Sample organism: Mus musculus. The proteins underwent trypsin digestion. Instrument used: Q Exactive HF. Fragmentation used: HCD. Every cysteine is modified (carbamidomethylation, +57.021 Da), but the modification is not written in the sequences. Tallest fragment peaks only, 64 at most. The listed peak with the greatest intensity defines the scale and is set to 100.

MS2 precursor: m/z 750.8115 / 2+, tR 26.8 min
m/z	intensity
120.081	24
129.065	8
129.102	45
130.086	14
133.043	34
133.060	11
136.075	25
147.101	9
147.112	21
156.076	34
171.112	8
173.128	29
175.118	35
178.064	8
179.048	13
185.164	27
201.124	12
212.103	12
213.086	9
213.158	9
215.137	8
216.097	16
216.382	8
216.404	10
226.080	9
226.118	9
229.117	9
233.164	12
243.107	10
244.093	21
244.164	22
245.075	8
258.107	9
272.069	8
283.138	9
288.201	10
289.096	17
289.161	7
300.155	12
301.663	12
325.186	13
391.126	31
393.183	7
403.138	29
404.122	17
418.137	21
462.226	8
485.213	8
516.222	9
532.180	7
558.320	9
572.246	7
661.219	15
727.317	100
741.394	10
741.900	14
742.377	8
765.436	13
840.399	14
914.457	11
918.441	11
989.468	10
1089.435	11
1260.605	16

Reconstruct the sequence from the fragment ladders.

Precursor m/z 750.8115, charge 2+, neutral mass 1499.608 Da.

The y series goes from the C-terminus, and its starting value is water plus a proton (19.018):
y1 156.076: +137.058 = H
y2 243.107: +87.031 = S
y3 403.138: +160.031 = C(+57.02)
y4 516.222: +113.084 = L/I
y6 727.317: +211.095 = a gap consistent with N + P
y7 840.399: +113.082 = L/I
How far from the last y ion to MH+? 660.22 = a gap, left open

Start at 1.007 (a proton) and follow the b series from the N-terminus:
b2 244.093: +243.086 = a gap consistent with D + Q, or E + N, or G + W
b3 404.122: +160.029 = C(+57.02)
b4 532.180: +128.058 = Q
b5 661.219: +129.039 = E

So far the sequence reads <243.086>CQEL<211.095>LCSH, with masses in place of the unread parts. Read L as L or I.

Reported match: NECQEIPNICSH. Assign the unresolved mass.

- NE: calculated 243.086, observed 243.086
- PN: calculated 211.096, observed 211.095
The peptide's calculated mass is 1499.613 Da.

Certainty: secure, 99%
Annotated peaks:
- 727.317: y6
- 156.076: y1
- 133.043: imm(C(cam))
- 403.138: y3
- 418.137: internal ECQ
- 244.093: b2
- 404.122: b3
- 216.097: a2
- 661.219: b5
- 840.399: y7
- 325.186: internal IPN
- 243.107: y2
- 516.222: y4
- 226.080: b2-18
- 485.213: internal PNIC
- 572.246: internal PNICS
- 532.180: b4